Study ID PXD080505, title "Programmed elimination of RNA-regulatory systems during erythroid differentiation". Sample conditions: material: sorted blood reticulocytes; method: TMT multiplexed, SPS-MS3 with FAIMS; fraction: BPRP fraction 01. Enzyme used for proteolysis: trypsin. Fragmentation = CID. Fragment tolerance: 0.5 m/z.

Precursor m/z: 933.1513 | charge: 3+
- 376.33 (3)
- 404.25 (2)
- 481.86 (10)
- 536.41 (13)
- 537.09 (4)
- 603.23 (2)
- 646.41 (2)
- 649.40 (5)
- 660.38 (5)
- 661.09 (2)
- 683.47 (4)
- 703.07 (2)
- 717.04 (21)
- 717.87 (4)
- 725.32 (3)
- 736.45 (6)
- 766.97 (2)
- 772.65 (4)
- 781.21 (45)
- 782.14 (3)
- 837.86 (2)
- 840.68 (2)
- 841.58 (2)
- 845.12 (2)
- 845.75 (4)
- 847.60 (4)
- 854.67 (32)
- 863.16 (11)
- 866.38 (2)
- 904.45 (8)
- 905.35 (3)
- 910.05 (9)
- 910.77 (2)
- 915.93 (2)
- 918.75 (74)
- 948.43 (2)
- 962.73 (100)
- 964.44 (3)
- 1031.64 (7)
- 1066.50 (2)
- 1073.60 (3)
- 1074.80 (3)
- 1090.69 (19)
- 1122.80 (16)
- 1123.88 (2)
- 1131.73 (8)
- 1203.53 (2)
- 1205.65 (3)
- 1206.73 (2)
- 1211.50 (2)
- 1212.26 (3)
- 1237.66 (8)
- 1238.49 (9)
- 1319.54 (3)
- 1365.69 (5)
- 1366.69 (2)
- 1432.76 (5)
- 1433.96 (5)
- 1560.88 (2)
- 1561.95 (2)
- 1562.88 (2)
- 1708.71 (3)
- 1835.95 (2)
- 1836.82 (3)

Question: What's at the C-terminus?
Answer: Lysine, i.e. K.

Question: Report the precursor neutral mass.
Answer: A neutral mass of 2796.432 Da follows from (m/z − 1.00728) × 3.

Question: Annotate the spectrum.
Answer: 376.33 is y1, 536.41 is y2, 649.40 is y3, 736.45 is y4, 962.73 is y6, 481.86 is y6(2+), 1090.69 is y7, 1237.66 is y8, 1365.69 is y9, 683.47 is y9(2+), 948.43 is b6, 1205.65 is b8, 1319.54 is b9, 660.38 is b9(2+), 1432.76 is b10, 717.04 is b10(2+), 1560.88 is b11, 781.21 is b11(2+), 854.67 is b12(2+), 1835.95 is b13, 918.75 is b13(2+), 1031.64 is b15(2+), 1131.73 is b17(2+), 1211.50 is b18(2+), 1073.60 is y7-NH3, 1122.80 is b17-H2O(2+), 1206.73 is b8 iso1, 1366.69 is y9 iso1, 1561.95 is b11 iso1

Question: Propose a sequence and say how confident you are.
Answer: [TMT6plex]-HFFSVTQENLQFQPESLC[Carbamidomethyl]K[TMT6plex]
Confidence: 99%

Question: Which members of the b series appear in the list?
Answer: b6, b8, b9, b10, b11, b12, b13, b15, b17 and b18.

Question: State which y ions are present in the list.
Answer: y1, y2, y3, y4, y6, y7, y8 and y9.

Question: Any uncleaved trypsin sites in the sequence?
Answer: No missed cleavages.

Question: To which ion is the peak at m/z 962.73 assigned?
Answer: It is y6 at m/z 962.73: the last 6 residues (PESLCK), charge 1+.